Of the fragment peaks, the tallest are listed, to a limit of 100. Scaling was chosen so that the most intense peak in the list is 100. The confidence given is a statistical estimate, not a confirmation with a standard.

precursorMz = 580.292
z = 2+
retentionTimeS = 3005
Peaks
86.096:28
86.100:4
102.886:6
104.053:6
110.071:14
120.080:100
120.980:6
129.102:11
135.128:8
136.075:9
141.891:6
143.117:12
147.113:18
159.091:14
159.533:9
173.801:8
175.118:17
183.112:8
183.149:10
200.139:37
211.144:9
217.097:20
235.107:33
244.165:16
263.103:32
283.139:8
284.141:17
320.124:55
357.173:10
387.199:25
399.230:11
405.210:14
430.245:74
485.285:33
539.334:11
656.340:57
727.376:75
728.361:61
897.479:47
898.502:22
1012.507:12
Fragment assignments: y1 +K (147.11), y3 +PW (430.25), y5 +PE (656.34), y6 +A (727.38), y8 +GI (897.48), y9 +D (1012.51), b2 +FD (263.10), b3 +G (320.12), y1-H2O (129.10), a2 (235.11), internal-PW (284.14), imm L/I (86.10), imm F (120.08), imm W (159.09)
Candidate sequences: {"FDGIAPEPWK": "99%"}
Modified residues: none | Matched intensity: 59% | Bond coverage: 7 of 9 | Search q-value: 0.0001 | Observed mass: 1158.569 Da

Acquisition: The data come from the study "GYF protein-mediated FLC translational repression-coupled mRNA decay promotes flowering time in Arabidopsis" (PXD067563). Source species: Arabidopsis thaliana. The sample: material: seedlings; time: 1 week old; genotype: wild type; treatment: GFP-Trap pull-down; extract: GFP-Trap immunoprecipitate, on-bead digest. Protease used: trypsin. For these measurements the instrument was Orbitrap Eclipse and fragmentation was done by HCD.